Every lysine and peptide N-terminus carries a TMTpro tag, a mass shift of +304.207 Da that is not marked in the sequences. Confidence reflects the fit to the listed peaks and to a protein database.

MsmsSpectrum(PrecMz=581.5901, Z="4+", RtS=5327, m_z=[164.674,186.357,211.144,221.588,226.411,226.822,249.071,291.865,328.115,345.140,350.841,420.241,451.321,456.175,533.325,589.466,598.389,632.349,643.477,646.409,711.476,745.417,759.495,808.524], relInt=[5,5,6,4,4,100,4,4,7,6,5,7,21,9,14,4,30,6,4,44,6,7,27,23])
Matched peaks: y1 = 451.321 | y2 = 598.389 | y3 = 711.476 | y4 = 808.524 | y8++ = 632.349 | b1 = 420.241 | b2 = 533.325 | b3 = 646.409 | b4 = 759.495 | int PL = 211.144 | int PDD = 328.115 | int PDDQ = 456.175
Assignment: DILLITSPDDQPLFK
Assignment confidence: 50%
Alternatives: DILIITSPDDQPLFK, probability 50%
Neutral mass: 2322.331 Da

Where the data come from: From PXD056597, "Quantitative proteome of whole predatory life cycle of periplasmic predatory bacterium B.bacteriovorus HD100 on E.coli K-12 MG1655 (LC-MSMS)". Sampled organism(s): Bdellovibrio bacteriovorus HD100. Conditions of this sample: strain: HD100 and K-12 MG1655; material: cell pellet; genotype: wild type; medium: Ca/HEPES buffer. The peptides result from digestion with trypsin. Recorded on Orbitrap Fusion Lumos.